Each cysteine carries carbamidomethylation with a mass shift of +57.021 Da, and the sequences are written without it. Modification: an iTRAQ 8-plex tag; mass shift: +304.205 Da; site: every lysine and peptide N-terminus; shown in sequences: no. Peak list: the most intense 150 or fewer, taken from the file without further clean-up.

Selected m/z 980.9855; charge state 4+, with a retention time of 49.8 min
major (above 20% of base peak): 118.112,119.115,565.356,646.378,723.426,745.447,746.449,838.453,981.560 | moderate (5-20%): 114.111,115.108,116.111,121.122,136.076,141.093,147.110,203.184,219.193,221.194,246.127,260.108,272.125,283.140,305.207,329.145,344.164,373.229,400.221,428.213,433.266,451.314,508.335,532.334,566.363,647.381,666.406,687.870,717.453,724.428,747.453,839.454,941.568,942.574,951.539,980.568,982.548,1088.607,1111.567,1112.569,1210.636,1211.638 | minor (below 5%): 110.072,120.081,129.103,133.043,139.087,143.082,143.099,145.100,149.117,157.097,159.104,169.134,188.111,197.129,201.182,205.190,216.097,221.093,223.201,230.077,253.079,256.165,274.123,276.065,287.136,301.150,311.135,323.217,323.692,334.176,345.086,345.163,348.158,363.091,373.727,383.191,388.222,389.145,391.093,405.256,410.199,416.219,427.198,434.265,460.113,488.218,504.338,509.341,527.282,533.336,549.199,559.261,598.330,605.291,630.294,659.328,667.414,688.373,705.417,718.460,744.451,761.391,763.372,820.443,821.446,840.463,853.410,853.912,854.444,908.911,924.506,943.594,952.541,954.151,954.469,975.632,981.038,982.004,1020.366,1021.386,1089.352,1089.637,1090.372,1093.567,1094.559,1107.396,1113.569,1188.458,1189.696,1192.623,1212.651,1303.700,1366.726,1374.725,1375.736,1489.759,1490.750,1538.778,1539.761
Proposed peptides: {"QVNVPVM[+15.9949]TNADCDSVYGIVGDGVVCIDGTGGK": "near certain, 99%"}
PTMs: oxidation on M7 | Calculated mass: 3919.9215 Da | Precursor mass error: -2.2 ppm | Explained intensity: 66% | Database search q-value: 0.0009 | From protein: Chymotrypsin BI (Q00871) | Protein positions: 185-216 | Taxon: Penaeus vannamei | Neutral mass: 3919.913 Da
Ions assigned: 114.111 reporter, 115.108 reporter, 116.111 reporter, 118.112 reporter, 119.115 reporter, 121.122 reporter, 129.103 int. VG-CO, 133.043 immonium C(cam), 136.076 immonium Y, 157.097 int. VG, 169.134 int. VP-CO, 197.129 int. VP, 216.097 int. TN, 221.093 int. YG, 230.077 int. GDG, 256.165 int. GVV, 260.108 int. VC, 272.125 int. VGD, 276.065 int. DC, 287.136 int. TNA, 329.145 int. VGDG, 334.176 int. YGI, 344.164 int. PVM[+15.9949], 348.158 int. VM[+15.9949]T, 389.145 int. CID, 391.093 int. DCD, 433.266 b1, 434.265 b1 isotope, 451.314 y1, 488.218 int. VCID, 504.338 a2, 508.335 y2, 509.341 y2 isotope, 532.334 b2, 533.336 b2 isotope, 565.356 y3, 566.363 y3 isotope, 646.378 b3, 647.381 b3 isotope, 666.406 y4, 667.414 y4 isotope, 705.417 y5-H2O, 717.453 a4, 718.460 a4 isotope, 723.426 y5, 724.428 y5 isotope, 745.447 b4, 746.449 b4 isotope, 747.453 b4 2nd isotope, 820.443 y6-H2O, 821.446 y6-H2O isotope, 838.453 y6, 839.454 y6 isotope, 840.463 y6 2nd isotope, 941.568 b6, 942.574 b6 isotope, 951.539 y7, 952.541 y7 isotope, 1088.607 b7, 1093.567 y8-H2O, 1111.567 y8, 1112.569 y8 isotope, 1113.569 y8 2nd isotope, 1192.623 y9-H2O, 1210.636 y9, 1211.638 y9 isotope, 1212.651 y9 2nd isotope, 1303.700 b9, 1366.726 y11, 1374.725 b10, 1375.736 b10 isotope, 1489.759 b11, 1538.778 y13

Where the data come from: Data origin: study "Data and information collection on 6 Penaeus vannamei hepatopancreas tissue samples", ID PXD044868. The sample was taken from Penaeus vannamei. Experimental condition: material: hepatopancreas; treatment: white spot syndrome virus infection; time: 12 h post infection. Peptides were generated by digestion with trypsin. The instrument used was Q Exactive HF.